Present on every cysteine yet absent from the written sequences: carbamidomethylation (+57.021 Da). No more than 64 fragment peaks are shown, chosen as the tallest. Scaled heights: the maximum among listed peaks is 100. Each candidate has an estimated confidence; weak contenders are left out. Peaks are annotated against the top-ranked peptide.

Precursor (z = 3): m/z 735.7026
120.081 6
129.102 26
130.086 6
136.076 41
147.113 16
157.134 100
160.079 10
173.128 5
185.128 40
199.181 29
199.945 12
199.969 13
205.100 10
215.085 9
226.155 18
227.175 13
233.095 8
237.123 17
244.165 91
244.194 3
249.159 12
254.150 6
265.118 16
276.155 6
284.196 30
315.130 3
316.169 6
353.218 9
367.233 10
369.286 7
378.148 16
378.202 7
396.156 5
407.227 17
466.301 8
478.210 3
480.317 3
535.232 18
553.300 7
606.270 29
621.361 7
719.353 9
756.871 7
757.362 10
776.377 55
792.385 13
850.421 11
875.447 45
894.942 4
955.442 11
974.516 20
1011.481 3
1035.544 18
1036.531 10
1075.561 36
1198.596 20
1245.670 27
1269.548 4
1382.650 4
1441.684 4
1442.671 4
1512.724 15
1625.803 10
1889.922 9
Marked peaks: 147.113 (y1), 244.165 (y2), 407.227 (y3), 621.361 (y5), 850.421 (y7), 1035.544 (y9), 1198.596 (y10), 1441.684 (y12), 1512.724 (y13), 756.871 (y13^2), 1625.803 (y14), 894.942 (y15^2), 1889.922 (y16), 185.128 (b2), 316.169 (b3), 129.102 (y1-H2O), 130.086 (y1-NH3), 226.155 (y2-H2O), 719.353 (y6-NH3), 157.134 (a2), 205.100 (MT-CO internal), 215.085 (MT-H2O internal), 233.095 (MT internal), 237.123 (TY-CO internal), 265.118 (TY internal), 315.130 (ADQ internal), 378.148 (MTY-H2O internal), 378.202 (TYL internal), 396.156 (MTY internal), 136.076 (immonium Y)
Best hit: AIMTYLADQYGKNDTLYPK
Confidence: very strong, 99%
Not ruled out: none close
Modified residues: none
Elemental formula: C100H153N23O31S
Bond coverage: 13 of 18
Protein: Glutathione S-transferase D1 isoform X1 (409490, A0A7M7GUY7)
Residues: 92-110
Species: Apis mellifera
Measured neutral mass: 2204.086 Da
Residues the ladder does not order: A1-I2, D8-Q9, G11-K12, N13-D14, T15-L16
Probably mixed in: ILGLTVVGIAGSDEK/2 at m/z 736.42, with 227.175 (b2), 276.155 (y2), 284.196 (b3), 478.210 (y4), 535.232 (y5), 606.270 (y6), 776.377 (y8), 875.447 (y9), 974.516 (y10), 1075.561 (y11), 1245.670 (y13)

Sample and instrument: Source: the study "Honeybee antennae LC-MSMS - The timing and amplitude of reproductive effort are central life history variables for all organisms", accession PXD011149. The sample was sourced from Apis mellifera. The digest was prepared with trypsin. The data come from Q Exactive.